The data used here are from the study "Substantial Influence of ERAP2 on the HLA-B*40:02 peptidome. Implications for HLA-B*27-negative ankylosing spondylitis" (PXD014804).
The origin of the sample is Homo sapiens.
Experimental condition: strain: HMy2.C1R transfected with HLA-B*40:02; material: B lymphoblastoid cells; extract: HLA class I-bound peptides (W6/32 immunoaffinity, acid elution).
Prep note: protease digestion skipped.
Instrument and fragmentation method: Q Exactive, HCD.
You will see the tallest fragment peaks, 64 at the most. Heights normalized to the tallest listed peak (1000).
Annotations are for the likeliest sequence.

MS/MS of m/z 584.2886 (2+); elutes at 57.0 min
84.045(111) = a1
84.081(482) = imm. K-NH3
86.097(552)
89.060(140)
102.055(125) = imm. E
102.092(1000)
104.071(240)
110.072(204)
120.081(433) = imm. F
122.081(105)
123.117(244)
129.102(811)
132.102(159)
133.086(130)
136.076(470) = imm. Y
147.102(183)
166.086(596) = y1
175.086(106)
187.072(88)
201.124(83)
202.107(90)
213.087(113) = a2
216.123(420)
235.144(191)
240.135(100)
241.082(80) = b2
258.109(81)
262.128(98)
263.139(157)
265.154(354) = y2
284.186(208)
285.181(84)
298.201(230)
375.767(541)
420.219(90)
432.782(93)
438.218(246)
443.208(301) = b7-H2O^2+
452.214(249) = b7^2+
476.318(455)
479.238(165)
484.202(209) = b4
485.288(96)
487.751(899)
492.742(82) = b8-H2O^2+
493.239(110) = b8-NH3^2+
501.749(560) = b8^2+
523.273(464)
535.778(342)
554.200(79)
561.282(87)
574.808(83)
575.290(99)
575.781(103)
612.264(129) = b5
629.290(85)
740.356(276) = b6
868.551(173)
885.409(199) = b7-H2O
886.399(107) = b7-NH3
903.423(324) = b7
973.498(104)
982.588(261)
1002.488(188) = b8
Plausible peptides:
1. (pyro)-QEKDQKYVF [secure, 99%]
Elemental formula: C54H78N12O17
Precursor error: +1.6 ppm
Backbone bonds with an ion: 6 of 8
From protein: Rho guanine nucleotide exchange factor 18 (ARHGEF18, Q6ZSZ5)
Residues: 716-724
Protein's organism: Homo sapiens
Observed mass: 1166.563 Da